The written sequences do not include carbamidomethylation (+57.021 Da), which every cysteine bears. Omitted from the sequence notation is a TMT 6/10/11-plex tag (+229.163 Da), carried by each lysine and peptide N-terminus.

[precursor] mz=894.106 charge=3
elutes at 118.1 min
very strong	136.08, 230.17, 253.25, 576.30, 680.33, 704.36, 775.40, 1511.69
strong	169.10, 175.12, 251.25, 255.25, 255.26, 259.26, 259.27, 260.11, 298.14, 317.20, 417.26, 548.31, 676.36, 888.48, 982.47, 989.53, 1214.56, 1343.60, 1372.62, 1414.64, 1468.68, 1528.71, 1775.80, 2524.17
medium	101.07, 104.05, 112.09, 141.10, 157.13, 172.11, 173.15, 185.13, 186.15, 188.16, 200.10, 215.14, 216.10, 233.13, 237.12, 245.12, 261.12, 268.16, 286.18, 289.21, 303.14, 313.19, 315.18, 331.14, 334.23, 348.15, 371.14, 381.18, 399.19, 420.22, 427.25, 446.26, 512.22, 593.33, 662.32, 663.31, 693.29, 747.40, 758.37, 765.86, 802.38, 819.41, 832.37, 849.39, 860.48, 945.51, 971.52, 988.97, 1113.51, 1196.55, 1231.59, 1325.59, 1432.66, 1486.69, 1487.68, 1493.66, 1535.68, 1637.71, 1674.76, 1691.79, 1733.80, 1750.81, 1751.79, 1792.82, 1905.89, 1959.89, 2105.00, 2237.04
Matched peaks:
immonium Q: 101.07
immonium M: 104.05
immonium R-NH3: 112.09
immonium Y: 136.08
int PA-CO: 141.10
int AI-CO: 157.13
int PA: 169.10
int QA-CO: 172.11
y1: 175.12
int AI: 185.13
int QA: 200.10
int IT: 215.14
tag ion: 230.17
int YP-CO: 233.13
y2-NH3: 245.12
int QM: 260.11
int YP: 261.12
int AIT-H2O: 268.16
int AIT: 286.18
a1: 289.21
int PAE: 298.14
int QAI: 313.19
y3-H2O: 315.18
b1: 317.20
int MQA: 331.14
int PYS: 348.15
int PAET: 399.19
a2: 417.26
y4: 420.22
b2-H2O: 427.25
a3: 548.31
b3: 576.30
y6-H2O: 662.32
y6-NH3: 663.31
a4: 676.36
y6: 680.33
int PAETMY: 693.29
b4: 704.36
a5: 747.40
b5-NH3: 758.37
b5: 775.40
y7-NH3: 819.41
a6: 860.48
b6: 888.48
b7-H2O: 971.52
y8-NH3: 982.47
y17++: 988.97
b7: 989.53
y9-NH3: 1113.51
y10-NH3: 1214.56
y10: 1231.59
y11-NH3: 1343.60
y12-NH3: 1414.64
y13-NH3: 1511.69
y13: 1528.71
y14-NH3: 1674.76
y14: 1691.79
y15-NH3: 1775.80
y15: 1792.82
y18: 2105.00
Leading candidate: SQMQAITYPAETMYRPYSASR (0.99)
Formula: C114[13C]4H183N30[15N]O36S2
Cleavages seen: 11 of 20
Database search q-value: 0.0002
Protein match: Uncharacterized protein (MGAL_10B078182, A0A8B6EXX3)
Location: 249-269
Organism: Mytilus galloprovincialis
Order taken from the database: Q2-M3, P9-E11, T12-R15, P16-Y17, S18-S20

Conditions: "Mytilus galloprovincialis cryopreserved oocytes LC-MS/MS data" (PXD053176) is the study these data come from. The sample was sourced from Mytilus galloprovincialis. The sample: material: oocytes; multiplexed conditions: seawater control, DMSO 1.5 M, ethylene glycol 1.5 M, each cryoprotectant with flash freezing or monitored slow freezing; fraction: 5. enzyme=trypsin. Instrument = LTQ Orbitrap Elite.